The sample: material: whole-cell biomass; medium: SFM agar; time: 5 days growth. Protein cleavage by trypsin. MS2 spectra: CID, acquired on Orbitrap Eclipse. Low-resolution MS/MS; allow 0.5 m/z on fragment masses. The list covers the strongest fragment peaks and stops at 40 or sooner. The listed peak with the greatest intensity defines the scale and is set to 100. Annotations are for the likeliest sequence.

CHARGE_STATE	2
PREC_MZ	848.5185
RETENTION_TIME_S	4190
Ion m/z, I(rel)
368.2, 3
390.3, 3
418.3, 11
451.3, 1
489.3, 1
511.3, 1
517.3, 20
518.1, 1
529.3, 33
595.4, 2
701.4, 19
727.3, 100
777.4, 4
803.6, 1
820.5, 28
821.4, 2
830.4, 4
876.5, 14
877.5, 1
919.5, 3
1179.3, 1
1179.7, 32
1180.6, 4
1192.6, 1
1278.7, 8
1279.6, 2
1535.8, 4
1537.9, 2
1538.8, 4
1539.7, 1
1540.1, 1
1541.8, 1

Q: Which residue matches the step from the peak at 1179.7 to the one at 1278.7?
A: Observed 99.0, residue mass 99.1, matched to valine (V).

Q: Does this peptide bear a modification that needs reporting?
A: Yes, report a TMTpro tag on the N-terminus and a TMTpro tag on K10.

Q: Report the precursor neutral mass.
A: 1695.022 Da, the result of (m/z minus 1.00728) times 2.

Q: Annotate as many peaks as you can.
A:
ion	m/z
y8	1179.7
y5	820.5
b2	517.3
b5	876.5
b1	418.3
y9	1278.7
b4	777.4
y8 M+1	1180.6
a1	390.3
y6	919.5
y5 M+1	821.4
y3	595.4
y9 M+1	1279.6
b5 M+1	877.5
y1	451.3

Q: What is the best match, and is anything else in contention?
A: [+304.2071]-IVPYVPQGSK[+304.2071]
ID confidence: confident

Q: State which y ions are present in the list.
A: y1, y3, y5, y6, y8 and y9.

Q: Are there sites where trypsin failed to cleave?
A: Count: 0.